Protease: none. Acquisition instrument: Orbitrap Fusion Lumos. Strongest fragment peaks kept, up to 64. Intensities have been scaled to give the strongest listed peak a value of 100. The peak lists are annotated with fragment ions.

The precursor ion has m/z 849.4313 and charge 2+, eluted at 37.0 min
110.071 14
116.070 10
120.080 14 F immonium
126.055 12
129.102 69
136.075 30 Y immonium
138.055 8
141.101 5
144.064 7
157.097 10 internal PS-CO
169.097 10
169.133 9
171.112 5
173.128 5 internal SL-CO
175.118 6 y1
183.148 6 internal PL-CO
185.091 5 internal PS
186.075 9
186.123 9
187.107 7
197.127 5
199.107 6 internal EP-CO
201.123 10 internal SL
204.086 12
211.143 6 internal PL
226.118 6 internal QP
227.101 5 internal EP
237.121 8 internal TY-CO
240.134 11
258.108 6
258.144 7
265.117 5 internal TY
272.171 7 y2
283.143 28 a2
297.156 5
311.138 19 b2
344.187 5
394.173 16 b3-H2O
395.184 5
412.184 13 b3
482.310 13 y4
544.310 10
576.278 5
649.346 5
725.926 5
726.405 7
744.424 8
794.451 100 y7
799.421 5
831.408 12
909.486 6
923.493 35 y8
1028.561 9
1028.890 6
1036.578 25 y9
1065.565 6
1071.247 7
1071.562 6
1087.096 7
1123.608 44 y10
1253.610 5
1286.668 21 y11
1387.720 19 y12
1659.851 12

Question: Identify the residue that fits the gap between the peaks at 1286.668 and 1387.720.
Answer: With a residue mass of 101.048, threonine (T) matches the gap of 101.052.

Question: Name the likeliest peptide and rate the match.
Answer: YFTYSLEPSQPLPR
How sure: confident, 99%
Could also be: none

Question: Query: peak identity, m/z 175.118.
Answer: Identity of m/z 175.118: y1 - the last residue (R), charge 1+.

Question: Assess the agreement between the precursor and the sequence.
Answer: Theory gives m/z 849.4303; the error is then +1.2 ppm.

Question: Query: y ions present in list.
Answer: y1, y2, y4, y7, y8, y9, y10, y11 and y12.

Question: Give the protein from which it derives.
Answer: Uncharacterized protein LOC103508190 (LOC103508190, A0A3Q0IQT6), residues 33 to 46.